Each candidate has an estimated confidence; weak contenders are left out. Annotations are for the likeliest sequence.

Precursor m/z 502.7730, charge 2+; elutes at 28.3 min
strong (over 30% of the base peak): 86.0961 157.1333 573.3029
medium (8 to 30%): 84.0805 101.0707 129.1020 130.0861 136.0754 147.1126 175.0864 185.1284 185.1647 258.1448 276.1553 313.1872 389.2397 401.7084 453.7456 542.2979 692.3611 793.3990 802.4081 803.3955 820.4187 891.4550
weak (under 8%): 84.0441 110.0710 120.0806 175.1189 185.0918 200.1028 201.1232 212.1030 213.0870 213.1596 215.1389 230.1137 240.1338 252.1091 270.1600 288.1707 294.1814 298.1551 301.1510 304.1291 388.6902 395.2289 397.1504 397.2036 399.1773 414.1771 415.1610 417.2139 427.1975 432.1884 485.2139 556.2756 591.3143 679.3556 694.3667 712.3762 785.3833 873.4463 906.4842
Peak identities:
147.11  y1+ +K
276.16  y2+ +E
389.24  y3+ +I
591.31  y4+ +W[Oxidation]
692.36  y5+ +T
820.42  y6+ +Q
891.46  y7+ +A
185.13  b2+ +LA
313.19  b3+ +Q
129.10  y1-H2O+
130.09  y1-NH3+
258.14  y2-H2O+
573.30  y4-H2O+
802.41  y6-H2O+
803.40  y6-NH3+
401.71  y6-H2O++
873.45  y7-H2O+
397.20  b4-NH3+
157.13  a2+
200.10  int. AQ
212.10  int. QT-H2O
230.11  int. QT
301.15  int. AQT
304.13  int. TW[Oxidation]
414.18  int. QTW[Oxidation]-H2O
417.21  int. TW[Oxidation]I
432.19  int. QTW[Oxidation]
84.04  imm(E-H2O)
84.08  imm(K-NH3)
86.10  imm(L/I)
101.07  imm(Q)
Assignment: LAQTW[Oxidation]IEK (90%)
Modifications: oxidation on W5; Monoisotopic mass: 1003.5338 Da; Intensity explained: 73%; Cleavages seen: 7 of 7; Residues whose order the peaks leave open: none

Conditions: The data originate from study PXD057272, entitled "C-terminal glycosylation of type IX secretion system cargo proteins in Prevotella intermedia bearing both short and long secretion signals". Origin (species): Prevotella intermedia ATCC 25611 = DSM 20706. Sample conditions: strain: ATCC 25611; medium: brain-heart infusion and tryptic soy broth with hemin, vitamin K and cysteine; time: 24 h growth. Protease used: trypsin. The mass spectrometer was Orbitrap Fusion Lumos.